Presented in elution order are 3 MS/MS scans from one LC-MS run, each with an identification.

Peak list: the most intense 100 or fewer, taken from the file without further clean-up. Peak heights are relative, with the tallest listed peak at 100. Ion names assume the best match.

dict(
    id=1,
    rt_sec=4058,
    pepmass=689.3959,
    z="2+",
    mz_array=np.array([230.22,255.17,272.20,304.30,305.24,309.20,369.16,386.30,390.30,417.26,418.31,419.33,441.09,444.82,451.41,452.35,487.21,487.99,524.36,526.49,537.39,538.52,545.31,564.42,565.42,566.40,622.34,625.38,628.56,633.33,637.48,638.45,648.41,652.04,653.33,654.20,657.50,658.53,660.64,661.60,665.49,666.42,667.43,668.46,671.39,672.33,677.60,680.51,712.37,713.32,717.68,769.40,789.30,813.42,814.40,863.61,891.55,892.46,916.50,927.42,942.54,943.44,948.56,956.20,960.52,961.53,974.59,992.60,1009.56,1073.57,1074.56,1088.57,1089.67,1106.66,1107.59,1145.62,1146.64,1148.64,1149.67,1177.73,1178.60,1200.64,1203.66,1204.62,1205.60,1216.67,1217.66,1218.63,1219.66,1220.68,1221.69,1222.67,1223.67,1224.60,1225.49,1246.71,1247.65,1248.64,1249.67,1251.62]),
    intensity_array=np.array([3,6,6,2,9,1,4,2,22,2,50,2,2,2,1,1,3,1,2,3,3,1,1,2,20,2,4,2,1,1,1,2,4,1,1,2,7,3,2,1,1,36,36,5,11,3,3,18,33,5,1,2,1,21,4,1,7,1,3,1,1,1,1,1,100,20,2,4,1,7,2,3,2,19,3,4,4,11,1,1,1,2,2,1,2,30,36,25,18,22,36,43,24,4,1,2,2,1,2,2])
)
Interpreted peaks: y2 +PR = 272.20 | y3 +N = 386.30 | y4 +T = 487.21 | y6 +PQ = 712.37 | y7 +T = 813.42 | y8 +F = 960.52 | b1 +(tmtpro)-I = 418.31 | b2 +F = 565.42 | b3 +T = 666.42 | b5 +PQ = 891.55 | b6 +T = 992.60 | b7 +N = 1106.66 | b8 +P = 1203.66 | y2-NH3 = 255.17 | y3-NH3 = 369.16 | b3-H2O = 648.41 | b7-H2O = 1088.57 | a1 = 390.30 | a2 = 537.39 | a3 = 638.45 | prec-H2O²⁺ = 680.51 | b1 isotope = 419.33 | b2 isotope = 566.40 | y6 isotope = 713.32 | y7 isotope = 814.40 | b5 isotope = 892.46 | y8 isotope = 961.53 | b7 isotope = 1107.59 | b8 isotope = 1204.62
Ranked matches:
#1 (tmtpro)-IFTPQTNPR (99%)

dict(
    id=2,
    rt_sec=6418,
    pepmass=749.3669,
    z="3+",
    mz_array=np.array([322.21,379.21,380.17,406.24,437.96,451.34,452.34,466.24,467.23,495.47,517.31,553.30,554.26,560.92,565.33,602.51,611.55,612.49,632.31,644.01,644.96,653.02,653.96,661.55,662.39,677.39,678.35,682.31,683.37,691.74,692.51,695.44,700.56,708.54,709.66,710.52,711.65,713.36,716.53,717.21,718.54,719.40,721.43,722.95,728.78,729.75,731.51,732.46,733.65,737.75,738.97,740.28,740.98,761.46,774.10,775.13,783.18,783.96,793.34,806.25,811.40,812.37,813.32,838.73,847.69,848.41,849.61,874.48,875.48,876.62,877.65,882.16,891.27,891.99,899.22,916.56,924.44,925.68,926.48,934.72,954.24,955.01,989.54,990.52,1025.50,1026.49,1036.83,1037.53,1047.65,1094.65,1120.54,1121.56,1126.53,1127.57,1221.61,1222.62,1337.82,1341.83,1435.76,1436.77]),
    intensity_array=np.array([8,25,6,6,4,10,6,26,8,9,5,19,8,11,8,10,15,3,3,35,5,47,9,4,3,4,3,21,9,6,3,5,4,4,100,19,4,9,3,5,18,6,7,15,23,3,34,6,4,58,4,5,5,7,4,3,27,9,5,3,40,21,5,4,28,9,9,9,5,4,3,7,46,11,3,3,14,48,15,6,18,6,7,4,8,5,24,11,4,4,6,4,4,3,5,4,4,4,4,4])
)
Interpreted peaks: y2 +FR = 322.21 | y3 +G = 379.21 | y4 +S = 466.24 | y5 +S = 553.30 | y6 +E = 682.31 | y7 +E = 811.40 | y8 +L = 924.44 | y9 +T = 1025.50 | y10 +T = 1126.53 | b1 +(tmtpro)-T = 406.24 | b3 +PE = 632.31 | b4 +E = 761.46 | b5 +I = 874.48 | b6 +D = 989.54 | b6²⁺ = 495.47 | b7 +M = 1120.54 | b7²⁺ = 560.92 | b8 +T = 1221.61 | b8²⁺ = 611.55 | b10 +TL = 1435.76 | b10²⁺ = 718.54 | b11²⁺ +E = 783.18 | b12²⁺ +E = 847.69 | b13²⁺ +S = 891.27 | b16²⁺ +SGF = 1036.83 | y7-H2O = 793.34 | b8-H2O²⁺ = 602.51 | b9-H2O²⁺ = 653.02 | b10-H2O²⁺ = 709.66 | b14-H2O²⁺ = 925.68 | b15-H2O²⁺ = 954.24 | y3 isotope = 380.17 | y4 isotope = 467.23 | y5 isotope = 554.26 | y6 isotope = 683.37 | y7 isotope = 812.37 | b5 isotope = 875.48 | b6 isotope = 990.52 | y9 isotope = 1026.49 | b7 isotope = 1121.56 | y10 isotope = 1127.57 | b8 isotope = 1222.62 | b10 isotope = 1436.77
Ranked matches:
#1 (tmtpro)-TPEEIDMTTLEESSGFR (90%)

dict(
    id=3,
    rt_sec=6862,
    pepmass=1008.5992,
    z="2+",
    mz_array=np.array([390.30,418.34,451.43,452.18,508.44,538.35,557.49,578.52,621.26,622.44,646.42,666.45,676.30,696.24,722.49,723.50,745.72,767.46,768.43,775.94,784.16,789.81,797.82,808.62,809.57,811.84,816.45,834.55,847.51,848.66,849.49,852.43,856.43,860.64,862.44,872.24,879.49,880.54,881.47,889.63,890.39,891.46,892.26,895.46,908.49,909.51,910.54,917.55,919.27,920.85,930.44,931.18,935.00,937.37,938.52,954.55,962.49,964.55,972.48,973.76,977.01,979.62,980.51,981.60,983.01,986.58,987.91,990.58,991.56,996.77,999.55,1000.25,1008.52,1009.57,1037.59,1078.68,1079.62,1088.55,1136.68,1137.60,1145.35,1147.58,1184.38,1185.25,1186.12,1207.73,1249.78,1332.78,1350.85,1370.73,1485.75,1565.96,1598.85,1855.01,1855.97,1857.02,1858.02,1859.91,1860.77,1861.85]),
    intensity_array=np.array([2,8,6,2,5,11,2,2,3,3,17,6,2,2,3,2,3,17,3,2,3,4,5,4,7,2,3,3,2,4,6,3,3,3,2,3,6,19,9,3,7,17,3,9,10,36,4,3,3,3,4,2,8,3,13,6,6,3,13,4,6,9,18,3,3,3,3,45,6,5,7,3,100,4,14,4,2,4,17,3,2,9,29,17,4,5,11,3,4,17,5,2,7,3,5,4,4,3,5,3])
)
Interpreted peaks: y1 +K(tmtpro) = 451.43 | y2 +S = 538.35 | y3 +Q = 666.45 | y4 +T = 767.46 | y5 +L = 880.54 | y6 +V = 979.62 | y7 +V = 1078.68 | y8 +E = 1207.73 | y9 +Y = 1370.73 | y10 +D = 1485.75 | y11 +L = 1598.85 | b1 +(tmtpro)-I = 418.34 | b3 +LD = 646.42 | b4 +Y = 809.57 | b5 +E = 938.52 | b6 +V = 1037.59 | b7 +V = 1136.68 | b8 +L = 1249.78 | b9 +T = 1350.85 | b11 +QS = 1565.96 | y5-H2O = 862.44 | y6-NH3 = 962.49 | b9-H2O = 1332.78 | a1 = 390.30 | prec-H2O²⁺ = 999.55 | y4 isotope = 768.43 | y5 isotope = 881.47 | y7 isotope = 1079.62 | b7 isotope = 1137.60
Ranked matches:
#1 (tmtpro)-ILDYEVVLTQSK(tmtpro) (99%)

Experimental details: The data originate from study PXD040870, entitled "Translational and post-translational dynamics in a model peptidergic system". In terms of species, the sample is from Rattus norvegicus. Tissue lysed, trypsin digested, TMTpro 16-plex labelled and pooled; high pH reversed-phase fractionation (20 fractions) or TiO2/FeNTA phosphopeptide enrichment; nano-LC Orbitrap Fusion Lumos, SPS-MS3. The sample: strain: Sprague Dawley; material: supraoptic nucleus (neuronal cell bodies); group: treatments mixed within TMT plex: control and 48 h water deprivation; fraction: 13. The protease here was trypsin. Tandem mass spectra were obtained on Orbitrap Fusion Lumos by means of CID fragmentation. Fragment masses are of low resolution, good to about 0.5 m/z.